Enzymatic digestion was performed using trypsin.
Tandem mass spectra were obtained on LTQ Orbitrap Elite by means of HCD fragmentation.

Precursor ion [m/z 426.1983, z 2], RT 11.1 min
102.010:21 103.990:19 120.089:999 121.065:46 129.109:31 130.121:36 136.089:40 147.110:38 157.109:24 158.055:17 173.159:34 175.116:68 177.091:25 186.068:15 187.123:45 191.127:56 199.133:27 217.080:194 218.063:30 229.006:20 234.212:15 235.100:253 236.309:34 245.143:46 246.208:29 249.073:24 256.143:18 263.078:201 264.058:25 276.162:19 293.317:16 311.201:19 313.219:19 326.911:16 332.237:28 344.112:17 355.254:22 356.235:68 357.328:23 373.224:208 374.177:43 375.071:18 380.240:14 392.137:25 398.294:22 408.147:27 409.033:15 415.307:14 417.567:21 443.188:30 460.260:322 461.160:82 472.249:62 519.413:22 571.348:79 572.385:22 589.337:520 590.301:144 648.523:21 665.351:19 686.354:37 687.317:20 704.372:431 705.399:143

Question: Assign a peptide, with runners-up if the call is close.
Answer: FDESPTR
P(correct): 98%

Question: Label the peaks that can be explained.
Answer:
235.100,a2
373.224,y3
461.160,b4-H2O
175.116,y1
129.109,imm(R)
392.137,b3
157.109,y1-H2O
276.162,y2

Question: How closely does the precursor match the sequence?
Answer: The error is -0.1 ppm relative to the theoretical m/z of 426.1983.